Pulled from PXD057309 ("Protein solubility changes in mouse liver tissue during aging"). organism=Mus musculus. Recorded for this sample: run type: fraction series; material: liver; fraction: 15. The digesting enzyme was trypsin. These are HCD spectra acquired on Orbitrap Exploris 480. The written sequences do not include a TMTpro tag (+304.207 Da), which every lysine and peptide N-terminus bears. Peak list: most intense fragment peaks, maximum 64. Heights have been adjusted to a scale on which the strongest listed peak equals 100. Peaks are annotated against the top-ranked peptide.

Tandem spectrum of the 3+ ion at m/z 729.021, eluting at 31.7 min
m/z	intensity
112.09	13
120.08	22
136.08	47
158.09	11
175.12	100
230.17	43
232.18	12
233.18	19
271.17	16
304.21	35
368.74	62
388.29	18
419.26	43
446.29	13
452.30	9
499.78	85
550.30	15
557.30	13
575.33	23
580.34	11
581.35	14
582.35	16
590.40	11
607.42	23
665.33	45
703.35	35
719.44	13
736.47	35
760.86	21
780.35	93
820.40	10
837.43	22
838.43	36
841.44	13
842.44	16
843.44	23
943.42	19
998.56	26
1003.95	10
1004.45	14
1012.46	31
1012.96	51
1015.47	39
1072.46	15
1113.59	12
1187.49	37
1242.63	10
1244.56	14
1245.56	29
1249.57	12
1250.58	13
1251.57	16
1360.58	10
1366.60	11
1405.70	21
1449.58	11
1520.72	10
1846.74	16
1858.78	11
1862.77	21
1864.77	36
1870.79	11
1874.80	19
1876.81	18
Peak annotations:
* 175.12 = y1 +R
* 607.42 = y2 +K
* 304.21 = y2^2
* 736.47 = y3 +E
* 368.74 = y3^2
* 998.56 = y5 +FD
* 499.78 = y5^2
* 1113.59 = y6 +D
* 557.30 = y6^2
* 1242.63 = y7 +E
* 1405.70 = y8 +Y
* 703.35 = y8^2
* 1520.72 = y9 +D
* 760.86 = y9^2
* 419.26 = b1 +N
* 550.30 = b2 +M
* 665.33 = b3 +D
* 780.35 = b4 +D
* 943.42 = b5 +Y
* 1072.46 = b6 +E
* 1187.49 = b7 +D
* 1449.58 = b9 +FD
* 158.09 = y1-NH3
* 590.40 = y2-NH3
* 719.44 = y3-NH3
* 112.09 = imm. R-NH3
* 120.08 = imm. F
* 136.08 = imm. Y
First choice: NMDDYEDFDEKR
Estimated confidence: 0.99
Modified residues: only the fixed ones
Theoretical neutral mass: 2184.0290 Da
Share of listed intensity explained: 56%
Backbone bonds with an ion: 10 of 11
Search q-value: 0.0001
Species: Mus musculus